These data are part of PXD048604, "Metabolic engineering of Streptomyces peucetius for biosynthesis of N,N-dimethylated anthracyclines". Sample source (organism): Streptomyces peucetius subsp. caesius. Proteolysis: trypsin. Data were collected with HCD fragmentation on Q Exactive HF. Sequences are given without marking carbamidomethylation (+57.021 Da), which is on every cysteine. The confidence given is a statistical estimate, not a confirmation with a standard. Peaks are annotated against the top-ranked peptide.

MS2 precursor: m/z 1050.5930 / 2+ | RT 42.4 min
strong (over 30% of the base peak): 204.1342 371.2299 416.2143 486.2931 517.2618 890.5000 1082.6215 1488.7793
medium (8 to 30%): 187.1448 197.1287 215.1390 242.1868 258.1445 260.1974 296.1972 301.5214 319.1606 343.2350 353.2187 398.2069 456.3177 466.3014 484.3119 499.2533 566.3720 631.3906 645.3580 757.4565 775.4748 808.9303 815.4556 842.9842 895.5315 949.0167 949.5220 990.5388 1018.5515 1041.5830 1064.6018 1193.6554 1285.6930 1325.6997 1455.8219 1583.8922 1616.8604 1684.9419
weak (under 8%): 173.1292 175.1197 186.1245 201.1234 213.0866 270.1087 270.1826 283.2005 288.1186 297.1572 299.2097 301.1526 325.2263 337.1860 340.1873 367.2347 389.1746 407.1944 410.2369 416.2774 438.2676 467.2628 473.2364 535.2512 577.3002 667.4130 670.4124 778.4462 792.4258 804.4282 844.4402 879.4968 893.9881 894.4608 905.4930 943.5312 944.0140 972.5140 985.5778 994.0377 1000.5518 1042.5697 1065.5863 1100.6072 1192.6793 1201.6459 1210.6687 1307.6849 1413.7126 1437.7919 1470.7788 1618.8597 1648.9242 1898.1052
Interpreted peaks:
  416.21 y4
  371.23 b4
  1082.62 y11
  204.13 y2
  517.26 y5
  890.50 b8
  1488.78 y14
  1193.66 y12-NH3
  1616.86 y15
  215.14 b2
  1018.55 b9
  456.32 a5
  398.21 y4-H2O
  353.22 b4-H2O
  815.46 y8
  645.36 y6
  343.24 a4
  242.19 internal-IK
  949.52 b18++ 13C
  1583.89 b15
  1325.70 y13
  484.31 b5
  197.13 b2-H2O
  466.30 b5-H2O
  775.47 b7
  258.14 internal-TVG
  319.16 y3
  499.25 y5-H2O
  949.02 b18++
  1041.58 parent-H2O++
  1684.94 b16
  757.46 b7-H2O
  1285.69 b12
  296.20 b3-H2O
  808.93 y15++
  1064.60 y11-H2O
  1455.82 b14
  842.98 b16++
  187.14 a2
  186.12 y2-H2O
  893.99 y17++
  1210.67 y12
  1470.78 y14-H2O
  1192.68 y12-H2O
  985.58 y10
  201.12 internal-TV
  213.09 internal-PD
  994.04 y19++
  1065.59 y11-NH3
  299.21 internal-GIK
  943.53 y18++
  1000.55 b9-H2O
  301.15 y3-H2O
  438.27 internal-PGLGL
  535.25 internal-KYDQ
  270.11 internal-PDG
  1307.68 y13-H2O
  407.19 internal-KYD
  270.18 internal-VGI
  173.13 internal-TV-CO
  1437.79 b14-H2O
Possible sequences:
1. ITVGIKYDQPGLGLKTPDGK (confidence 0.99)
Elemental formula: C95H158N24O29; Precursor mass error: +4.2 ppm; Bonds covered: 16 of 19; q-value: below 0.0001; Measured neutral mass: 2099.171 Da